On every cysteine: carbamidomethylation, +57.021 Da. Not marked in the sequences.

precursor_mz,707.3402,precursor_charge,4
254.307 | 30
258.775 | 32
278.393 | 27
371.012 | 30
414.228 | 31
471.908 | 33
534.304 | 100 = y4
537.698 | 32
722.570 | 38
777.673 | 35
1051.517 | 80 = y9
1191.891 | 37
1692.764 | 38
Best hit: FANQILSYGSELEADHPGFTDPVYR (0.60); else none of these (0.40)
Neutral mass: 2825.332 Da

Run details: Species sampled: Sparus aurata. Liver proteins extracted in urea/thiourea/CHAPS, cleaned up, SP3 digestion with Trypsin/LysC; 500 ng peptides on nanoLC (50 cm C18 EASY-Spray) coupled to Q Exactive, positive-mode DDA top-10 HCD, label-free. Sample conditions: material: liver; trial: overcrowding; time: 54 days. Proteolysis: trypsin. Mass spectrometer used: Q Exactive.